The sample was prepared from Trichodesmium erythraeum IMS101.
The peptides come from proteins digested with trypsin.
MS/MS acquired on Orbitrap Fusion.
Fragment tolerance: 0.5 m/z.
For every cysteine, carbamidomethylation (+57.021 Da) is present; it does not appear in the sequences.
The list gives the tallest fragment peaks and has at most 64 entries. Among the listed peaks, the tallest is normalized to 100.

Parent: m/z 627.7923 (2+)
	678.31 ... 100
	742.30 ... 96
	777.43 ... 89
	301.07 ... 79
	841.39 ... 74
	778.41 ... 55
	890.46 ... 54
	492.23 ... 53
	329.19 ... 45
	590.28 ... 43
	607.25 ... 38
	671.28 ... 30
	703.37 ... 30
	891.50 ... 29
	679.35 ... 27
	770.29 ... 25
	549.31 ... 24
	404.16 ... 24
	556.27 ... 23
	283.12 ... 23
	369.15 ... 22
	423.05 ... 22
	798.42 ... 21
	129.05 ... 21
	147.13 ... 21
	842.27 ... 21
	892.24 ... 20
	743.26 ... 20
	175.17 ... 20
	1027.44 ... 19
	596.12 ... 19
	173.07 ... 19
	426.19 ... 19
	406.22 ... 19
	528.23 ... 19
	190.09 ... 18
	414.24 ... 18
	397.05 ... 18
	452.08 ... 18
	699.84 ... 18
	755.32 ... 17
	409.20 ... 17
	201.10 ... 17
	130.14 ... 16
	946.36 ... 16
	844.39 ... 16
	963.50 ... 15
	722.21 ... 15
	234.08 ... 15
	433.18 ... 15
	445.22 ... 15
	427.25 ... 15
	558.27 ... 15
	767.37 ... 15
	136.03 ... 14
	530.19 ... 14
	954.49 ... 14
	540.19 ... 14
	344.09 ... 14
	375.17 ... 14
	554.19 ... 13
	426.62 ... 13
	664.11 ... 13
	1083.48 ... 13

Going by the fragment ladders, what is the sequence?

The precursor at m/z 627.7923, charge 2+, has a neutral mass of 1253.570 Da.

y series (read from the C-terminus; start 19.018, water plus a proton):
y1 175.17: +156.15 = R
y3 409.20: +234.03 = a gap, perhaps A + Y, or F + S, or H + P, or M(+15.99) + S
y4 556.27: +147.07 = maybe F, or M(+15.99)
y5 671.28: +115.01 = D
y6 742.30: +71.02 = A
y7 841.39: +99.09 = V
y8 954.49: +113.10 = L/I
Step from the final y ion to the whole peptide (MH+): 300.09 = a gap, perhaps H + Y, or N + W

The b series goes from the N-terminus, and its starting value is a proton (1.007):
b2 173.07: +172.06 = a gap, perhaps A + T, or D + G
b3 301.07: +128.00 = K/Q
b4 414.24: +113.17 = L/I

Result: [172.06](K/Q)LVAD[147.07][234.03]R, incomplete where a mass is shown. Each L may be isoleucine.

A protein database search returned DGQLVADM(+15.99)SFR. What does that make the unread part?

- DG: calculated 172.048, observed 172.06
- M(+15.99): calculated 147.035, observed 147.07
- SF: calculated 234.100, observed 234.03
Total: 1253.571 Da calculated, 1253.570 Da from the precursor.

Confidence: 0.99
Ion assignments: 173.07: b2, 175.17: y1, 283.12: b3-H2O, 301.07: b3, 409.20: y3, 414.24: b4, 556.27: y4, 671.28: y5, 742.30: y6, 743.26: y6 13C, 841.39: y7, 842.27: y7 13C, 954.49: y8